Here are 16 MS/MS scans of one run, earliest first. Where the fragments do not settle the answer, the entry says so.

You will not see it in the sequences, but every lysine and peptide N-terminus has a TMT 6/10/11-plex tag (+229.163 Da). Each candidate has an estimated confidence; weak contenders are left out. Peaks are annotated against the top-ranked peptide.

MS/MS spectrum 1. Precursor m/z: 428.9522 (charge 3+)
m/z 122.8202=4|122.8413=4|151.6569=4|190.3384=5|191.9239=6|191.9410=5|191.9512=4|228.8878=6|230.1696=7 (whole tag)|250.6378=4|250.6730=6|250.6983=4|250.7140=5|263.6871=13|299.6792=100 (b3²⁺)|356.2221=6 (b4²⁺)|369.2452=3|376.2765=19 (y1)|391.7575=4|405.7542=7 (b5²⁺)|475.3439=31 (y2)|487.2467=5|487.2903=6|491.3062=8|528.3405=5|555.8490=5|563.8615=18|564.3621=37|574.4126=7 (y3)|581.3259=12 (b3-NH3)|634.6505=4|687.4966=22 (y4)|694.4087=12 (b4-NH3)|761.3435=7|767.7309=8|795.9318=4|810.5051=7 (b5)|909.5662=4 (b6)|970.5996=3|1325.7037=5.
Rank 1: RPDLVVK (0.75)

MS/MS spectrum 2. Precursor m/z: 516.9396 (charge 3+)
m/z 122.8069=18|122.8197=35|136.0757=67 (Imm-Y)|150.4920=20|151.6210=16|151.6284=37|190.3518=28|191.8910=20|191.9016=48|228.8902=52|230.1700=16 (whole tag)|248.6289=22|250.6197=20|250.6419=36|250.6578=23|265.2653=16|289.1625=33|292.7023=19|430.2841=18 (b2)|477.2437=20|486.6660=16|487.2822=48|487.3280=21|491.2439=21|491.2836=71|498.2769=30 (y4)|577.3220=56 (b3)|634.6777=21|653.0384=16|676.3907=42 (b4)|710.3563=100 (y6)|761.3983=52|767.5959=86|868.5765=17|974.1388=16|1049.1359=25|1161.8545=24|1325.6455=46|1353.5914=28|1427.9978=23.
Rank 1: SLM[Oxidation]VYPDSHVR (0.70)

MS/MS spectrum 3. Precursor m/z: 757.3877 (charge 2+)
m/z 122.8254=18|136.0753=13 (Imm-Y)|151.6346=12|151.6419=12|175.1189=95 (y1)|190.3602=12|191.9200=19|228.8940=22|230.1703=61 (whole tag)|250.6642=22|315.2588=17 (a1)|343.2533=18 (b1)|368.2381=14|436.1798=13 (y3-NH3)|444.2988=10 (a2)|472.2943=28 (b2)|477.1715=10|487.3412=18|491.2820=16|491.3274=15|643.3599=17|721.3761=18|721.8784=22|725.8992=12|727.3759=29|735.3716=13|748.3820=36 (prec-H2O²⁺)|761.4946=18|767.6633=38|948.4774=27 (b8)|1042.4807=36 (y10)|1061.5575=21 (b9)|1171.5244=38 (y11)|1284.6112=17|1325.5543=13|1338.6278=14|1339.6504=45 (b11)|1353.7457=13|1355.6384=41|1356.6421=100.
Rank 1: LESGGSSTIYDR (0.75)

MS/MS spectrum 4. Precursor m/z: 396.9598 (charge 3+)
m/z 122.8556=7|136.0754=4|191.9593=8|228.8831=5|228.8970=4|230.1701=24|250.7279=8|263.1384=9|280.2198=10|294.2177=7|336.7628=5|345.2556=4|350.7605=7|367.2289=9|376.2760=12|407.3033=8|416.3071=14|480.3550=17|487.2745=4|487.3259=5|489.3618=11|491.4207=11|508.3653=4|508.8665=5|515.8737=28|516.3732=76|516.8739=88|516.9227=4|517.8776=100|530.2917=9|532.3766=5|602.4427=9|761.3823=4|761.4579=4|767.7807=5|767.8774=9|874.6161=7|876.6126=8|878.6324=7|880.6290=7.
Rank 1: unknown

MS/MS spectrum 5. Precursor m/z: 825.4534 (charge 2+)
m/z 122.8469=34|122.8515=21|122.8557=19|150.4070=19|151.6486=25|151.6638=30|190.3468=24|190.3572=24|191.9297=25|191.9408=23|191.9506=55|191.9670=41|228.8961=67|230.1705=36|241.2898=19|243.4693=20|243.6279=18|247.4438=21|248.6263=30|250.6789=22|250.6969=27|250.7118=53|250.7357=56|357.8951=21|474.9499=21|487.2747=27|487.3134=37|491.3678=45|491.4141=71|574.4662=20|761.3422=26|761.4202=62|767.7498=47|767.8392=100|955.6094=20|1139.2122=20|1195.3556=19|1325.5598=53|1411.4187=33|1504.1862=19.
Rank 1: no peptide assigned

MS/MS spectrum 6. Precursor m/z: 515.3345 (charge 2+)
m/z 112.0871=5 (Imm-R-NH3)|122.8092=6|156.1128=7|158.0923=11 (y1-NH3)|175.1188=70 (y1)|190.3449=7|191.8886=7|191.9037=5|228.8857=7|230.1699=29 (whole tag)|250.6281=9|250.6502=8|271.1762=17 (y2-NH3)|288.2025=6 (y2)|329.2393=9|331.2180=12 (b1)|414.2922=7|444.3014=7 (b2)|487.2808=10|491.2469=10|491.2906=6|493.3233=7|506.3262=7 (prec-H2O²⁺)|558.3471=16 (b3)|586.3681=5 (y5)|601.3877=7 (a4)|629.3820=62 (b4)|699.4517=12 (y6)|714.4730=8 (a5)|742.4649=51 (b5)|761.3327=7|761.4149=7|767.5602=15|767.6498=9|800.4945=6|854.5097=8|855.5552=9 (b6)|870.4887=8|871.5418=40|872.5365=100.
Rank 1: TLNAIIR (0.90)

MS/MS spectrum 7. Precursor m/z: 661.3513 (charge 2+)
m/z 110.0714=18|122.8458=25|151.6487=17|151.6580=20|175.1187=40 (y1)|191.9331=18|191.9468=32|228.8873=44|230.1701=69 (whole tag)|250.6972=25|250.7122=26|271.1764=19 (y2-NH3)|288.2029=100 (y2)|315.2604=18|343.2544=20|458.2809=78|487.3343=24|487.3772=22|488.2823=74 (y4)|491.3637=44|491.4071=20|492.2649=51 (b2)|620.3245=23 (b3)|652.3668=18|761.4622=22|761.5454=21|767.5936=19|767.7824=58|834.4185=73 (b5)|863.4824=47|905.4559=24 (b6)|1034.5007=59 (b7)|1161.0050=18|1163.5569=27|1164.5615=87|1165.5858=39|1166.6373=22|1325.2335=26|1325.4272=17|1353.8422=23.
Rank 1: FDQVDAEIR (0.90)

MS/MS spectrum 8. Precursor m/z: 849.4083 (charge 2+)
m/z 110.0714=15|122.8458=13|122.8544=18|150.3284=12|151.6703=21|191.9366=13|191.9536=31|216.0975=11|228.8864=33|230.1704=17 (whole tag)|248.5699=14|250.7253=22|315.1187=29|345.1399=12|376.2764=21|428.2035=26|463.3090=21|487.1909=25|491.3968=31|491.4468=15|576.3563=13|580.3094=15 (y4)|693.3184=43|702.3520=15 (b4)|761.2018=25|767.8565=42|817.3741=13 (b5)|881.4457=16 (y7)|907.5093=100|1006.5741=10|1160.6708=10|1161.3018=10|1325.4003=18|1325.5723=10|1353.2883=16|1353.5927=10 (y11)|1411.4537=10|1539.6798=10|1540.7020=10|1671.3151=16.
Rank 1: DEIDDVSDEYIR (0.65)

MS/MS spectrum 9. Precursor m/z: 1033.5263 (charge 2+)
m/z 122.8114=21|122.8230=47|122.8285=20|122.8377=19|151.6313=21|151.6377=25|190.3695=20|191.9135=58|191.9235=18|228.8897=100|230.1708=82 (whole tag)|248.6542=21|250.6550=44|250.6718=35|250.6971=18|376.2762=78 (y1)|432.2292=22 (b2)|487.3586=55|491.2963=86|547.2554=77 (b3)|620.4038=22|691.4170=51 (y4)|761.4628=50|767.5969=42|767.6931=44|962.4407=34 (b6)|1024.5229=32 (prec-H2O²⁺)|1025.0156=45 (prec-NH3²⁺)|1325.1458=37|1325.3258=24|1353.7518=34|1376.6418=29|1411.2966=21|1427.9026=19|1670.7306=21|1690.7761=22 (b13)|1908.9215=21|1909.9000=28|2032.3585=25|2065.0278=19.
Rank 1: SDDTWQGIQDSIDK (0.90)

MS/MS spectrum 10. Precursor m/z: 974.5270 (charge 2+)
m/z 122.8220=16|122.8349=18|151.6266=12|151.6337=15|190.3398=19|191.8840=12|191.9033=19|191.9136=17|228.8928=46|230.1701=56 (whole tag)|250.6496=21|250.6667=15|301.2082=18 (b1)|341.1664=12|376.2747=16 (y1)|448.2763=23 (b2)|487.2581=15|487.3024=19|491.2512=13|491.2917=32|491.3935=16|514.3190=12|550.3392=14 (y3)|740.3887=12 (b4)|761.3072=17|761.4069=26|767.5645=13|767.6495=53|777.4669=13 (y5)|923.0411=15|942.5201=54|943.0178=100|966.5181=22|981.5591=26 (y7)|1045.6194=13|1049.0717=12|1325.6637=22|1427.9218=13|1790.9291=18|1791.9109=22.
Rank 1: AFYENIGFVQSSK (0.80)

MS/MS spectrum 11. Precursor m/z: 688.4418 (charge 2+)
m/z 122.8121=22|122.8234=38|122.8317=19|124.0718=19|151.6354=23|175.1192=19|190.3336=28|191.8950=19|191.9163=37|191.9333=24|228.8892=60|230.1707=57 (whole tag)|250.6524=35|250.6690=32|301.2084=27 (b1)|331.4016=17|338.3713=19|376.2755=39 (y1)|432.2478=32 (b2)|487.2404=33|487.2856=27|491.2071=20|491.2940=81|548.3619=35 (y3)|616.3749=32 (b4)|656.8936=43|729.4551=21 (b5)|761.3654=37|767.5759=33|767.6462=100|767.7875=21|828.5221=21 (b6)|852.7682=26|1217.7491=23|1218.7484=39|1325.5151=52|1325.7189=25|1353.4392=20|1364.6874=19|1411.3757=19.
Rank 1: AMIALVTAK (0.80)

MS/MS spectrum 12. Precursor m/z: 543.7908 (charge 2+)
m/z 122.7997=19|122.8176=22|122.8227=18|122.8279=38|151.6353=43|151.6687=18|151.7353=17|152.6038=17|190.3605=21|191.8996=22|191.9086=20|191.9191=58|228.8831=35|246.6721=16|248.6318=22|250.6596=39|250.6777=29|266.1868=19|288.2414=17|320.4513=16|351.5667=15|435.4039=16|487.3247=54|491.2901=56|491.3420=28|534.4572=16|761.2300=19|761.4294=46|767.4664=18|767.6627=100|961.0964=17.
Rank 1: unidentified

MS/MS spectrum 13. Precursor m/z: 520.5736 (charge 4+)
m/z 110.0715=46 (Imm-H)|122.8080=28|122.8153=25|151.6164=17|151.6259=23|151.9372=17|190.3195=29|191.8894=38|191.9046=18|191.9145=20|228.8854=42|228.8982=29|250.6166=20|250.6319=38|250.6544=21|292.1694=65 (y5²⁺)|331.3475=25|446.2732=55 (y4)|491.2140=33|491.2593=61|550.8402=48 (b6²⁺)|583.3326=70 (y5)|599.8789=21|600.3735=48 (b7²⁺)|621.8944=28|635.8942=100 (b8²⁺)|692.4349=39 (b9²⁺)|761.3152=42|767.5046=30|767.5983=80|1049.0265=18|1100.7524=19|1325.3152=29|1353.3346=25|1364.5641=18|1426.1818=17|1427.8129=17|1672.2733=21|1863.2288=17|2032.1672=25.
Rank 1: LLKDDGVALIHGITR (0.90)

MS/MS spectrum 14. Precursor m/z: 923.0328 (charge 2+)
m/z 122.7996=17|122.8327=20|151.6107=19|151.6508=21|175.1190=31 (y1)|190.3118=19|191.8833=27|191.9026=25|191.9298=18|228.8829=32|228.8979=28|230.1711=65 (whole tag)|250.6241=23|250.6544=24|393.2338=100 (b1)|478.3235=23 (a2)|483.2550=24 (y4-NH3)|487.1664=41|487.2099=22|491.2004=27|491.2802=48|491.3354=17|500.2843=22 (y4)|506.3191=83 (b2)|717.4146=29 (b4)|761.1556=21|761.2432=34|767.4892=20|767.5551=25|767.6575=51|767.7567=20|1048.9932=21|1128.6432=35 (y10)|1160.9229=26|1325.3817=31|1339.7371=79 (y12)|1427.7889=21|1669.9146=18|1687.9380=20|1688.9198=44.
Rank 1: YLPNPFGLTIPVER (0.80)

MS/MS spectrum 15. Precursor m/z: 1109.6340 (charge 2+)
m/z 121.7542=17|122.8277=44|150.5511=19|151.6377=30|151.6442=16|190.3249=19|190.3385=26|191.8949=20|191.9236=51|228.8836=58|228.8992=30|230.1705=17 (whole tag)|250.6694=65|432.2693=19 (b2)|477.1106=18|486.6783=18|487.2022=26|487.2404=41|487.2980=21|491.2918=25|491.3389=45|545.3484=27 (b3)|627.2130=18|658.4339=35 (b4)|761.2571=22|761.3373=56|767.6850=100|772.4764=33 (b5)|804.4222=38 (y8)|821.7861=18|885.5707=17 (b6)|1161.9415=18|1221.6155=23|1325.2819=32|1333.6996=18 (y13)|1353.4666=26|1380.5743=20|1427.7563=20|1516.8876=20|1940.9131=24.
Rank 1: TTLLNILSTLDTPTSGSVR (0.90)

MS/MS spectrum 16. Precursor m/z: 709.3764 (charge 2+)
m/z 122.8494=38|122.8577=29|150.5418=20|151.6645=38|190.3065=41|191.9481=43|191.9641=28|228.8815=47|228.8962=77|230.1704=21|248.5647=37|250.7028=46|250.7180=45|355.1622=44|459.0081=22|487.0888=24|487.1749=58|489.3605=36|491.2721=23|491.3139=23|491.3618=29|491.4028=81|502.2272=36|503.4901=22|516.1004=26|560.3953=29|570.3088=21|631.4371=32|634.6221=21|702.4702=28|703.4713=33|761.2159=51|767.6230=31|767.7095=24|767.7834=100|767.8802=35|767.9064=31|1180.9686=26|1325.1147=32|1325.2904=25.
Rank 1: unassigned

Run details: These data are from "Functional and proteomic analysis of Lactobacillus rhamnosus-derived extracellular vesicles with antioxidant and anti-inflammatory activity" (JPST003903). The sample comes from Lacticaseibacillus rhamnosus. The study compares the proteomes of naturally secreted extracellular vesicles (EVs) and artificially generated cell-derived vesicles (CDVs) from a water kefir isolate of Lactobacillus rhamnosus. The vesicle types were also compared in antioxidant and anti-inflammatory cell assays. Six samples were TMT 6-plex labelled and pooled into one LC-MS/MS run. Protease for the digest: trypsin. The experiment used HCD for fragmentation.